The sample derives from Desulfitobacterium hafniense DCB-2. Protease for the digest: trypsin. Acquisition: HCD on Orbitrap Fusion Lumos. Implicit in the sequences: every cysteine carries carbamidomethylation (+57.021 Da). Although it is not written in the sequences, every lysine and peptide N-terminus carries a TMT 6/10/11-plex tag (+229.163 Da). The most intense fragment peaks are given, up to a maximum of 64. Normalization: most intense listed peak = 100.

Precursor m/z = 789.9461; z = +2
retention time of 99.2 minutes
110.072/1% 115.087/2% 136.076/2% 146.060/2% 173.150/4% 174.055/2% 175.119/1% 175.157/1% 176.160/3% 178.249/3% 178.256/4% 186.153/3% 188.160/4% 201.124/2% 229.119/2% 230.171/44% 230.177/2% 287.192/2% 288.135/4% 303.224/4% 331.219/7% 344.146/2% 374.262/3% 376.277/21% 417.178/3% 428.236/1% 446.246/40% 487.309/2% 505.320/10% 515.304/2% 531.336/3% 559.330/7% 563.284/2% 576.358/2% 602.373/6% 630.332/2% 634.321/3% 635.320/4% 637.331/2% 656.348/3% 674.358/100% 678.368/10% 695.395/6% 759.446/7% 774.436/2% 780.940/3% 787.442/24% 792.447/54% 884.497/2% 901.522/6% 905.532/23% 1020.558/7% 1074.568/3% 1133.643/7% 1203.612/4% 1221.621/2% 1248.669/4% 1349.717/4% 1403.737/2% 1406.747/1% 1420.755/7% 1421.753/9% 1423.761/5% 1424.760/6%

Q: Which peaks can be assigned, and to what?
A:
- y1 +K, 376.28
- y2 +E, 505.32
- y3 +W[Trp->Kynurenin], 695.40
- y4 +P, 792.45
- y5 +L, 905.53
- y6 +D, 1020.56
- y7 +L, 1133.64
- y8 +D, 1248.67
- b1 +T, 331.22
- b2 +D, 446.25
- b3 +L, 559.33
- b4 +D, 674.36
- b5 +L, 787.44
- b6 +P, 884.50
- b7 +W[Trp->Kynurenin], 1074.57
- b8 +E, 1203.61
- y2-H2O, 487.31
- y3-NH3, 678.37
- y4-H2O, 774.44
- b2-H2O, 428.24
- b4-H2O, 656.35
- a1, 303.22
- a3, 531.34
- a5, 759.45
- precursor-H2O++, 780.94
- internal DL-CO, 201.12
- internal DL, 229.12
- internal PW[Trp->Kynurenin], 288.14
- internal DLD, 344.15
- internal PW[Trp->Kynurenin]E, 417.18
- intact tag, 230.17

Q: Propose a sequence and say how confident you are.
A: TDLDLPW[Trp->Kynurenin]EK
Estimated confidence: 0.90
Could also be: -